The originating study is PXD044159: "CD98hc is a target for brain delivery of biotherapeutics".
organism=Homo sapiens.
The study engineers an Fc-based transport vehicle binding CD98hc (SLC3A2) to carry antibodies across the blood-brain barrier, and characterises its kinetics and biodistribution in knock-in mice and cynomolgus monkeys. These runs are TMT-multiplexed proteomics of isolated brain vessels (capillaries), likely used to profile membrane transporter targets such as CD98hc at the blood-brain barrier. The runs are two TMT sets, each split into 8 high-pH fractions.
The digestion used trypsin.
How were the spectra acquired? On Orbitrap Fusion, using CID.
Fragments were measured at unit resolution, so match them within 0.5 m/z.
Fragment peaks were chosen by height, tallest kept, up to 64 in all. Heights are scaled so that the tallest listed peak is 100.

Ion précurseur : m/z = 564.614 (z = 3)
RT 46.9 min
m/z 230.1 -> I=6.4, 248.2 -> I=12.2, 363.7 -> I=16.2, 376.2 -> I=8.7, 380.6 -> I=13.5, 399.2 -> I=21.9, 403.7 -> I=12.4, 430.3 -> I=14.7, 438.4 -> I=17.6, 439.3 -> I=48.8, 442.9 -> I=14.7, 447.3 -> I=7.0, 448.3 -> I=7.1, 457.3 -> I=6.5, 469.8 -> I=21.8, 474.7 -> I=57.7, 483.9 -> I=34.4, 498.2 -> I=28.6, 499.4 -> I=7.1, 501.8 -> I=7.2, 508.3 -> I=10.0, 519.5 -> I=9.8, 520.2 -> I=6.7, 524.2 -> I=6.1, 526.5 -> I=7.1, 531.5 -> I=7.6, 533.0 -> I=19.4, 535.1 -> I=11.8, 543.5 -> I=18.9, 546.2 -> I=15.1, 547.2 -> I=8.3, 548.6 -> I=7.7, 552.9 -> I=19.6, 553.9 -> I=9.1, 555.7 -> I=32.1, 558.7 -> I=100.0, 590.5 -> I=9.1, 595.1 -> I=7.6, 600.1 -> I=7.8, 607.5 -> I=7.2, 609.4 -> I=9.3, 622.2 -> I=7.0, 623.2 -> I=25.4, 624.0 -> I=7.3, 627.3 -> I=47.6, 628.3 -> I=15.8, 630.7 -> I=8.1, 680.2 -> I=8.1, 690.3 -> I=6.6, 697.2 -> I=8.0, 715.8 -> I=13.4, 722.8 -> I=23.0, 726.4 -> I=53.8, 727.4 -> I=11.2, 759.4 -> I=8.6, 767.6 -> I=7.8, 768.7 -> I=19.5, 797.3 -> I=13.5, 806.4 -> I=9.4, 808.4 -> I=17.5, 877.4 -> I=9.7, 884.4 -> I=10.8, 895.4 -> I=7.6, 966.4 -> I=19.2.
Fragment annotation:
* 498.2 = y4
* 627.3 = y5 +E
* 726.4 = y6 +V
* 363.7 = y6^2
* 797.3 = y7 +A
* 884.4 = y8 +S
* 442.9 = y8^2
* 535.1 = y10^2 +GQ
* 508.3 = b2 +[+229.1629]-MF
* 623.2 = b3 +D
* 680.2 = b4 +G
* 808.4 = b5 +Q
* 895.4 = b6 +S
* 448.3 = b6^2
* 966.4 = b7 +A
* 483.9 = b7^2
* 715.8 = b11^2
* 759.4 = b12^2 +S
* 877.4 = b6-H2O
* 439.3 = b6-H2O^2
* 474.7 = b7-H2O^2
* 524.2 = b8-H2O^2
* 399.2 = y3 or y7^2
* 558.7 = parent-H2O^3
* 499.4 = y4 13C
* 628.3 = y5 13C
* 727.4 = y6 13C
Possible sequences:
1. [+229.1629]-MFDGQSAVEVHSR (confidence 90%)
Modified residues: a TMT 6/10/11-plex tag on the N-terminus; Theoretical neutral mass: 1690.8300 Da; Matched intensity: 59%; Backbone bonds with an ion: 10 of 12; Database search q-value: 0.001; Neutral mass: 1690.820 Da; Specificity: one end was not made by the enzyme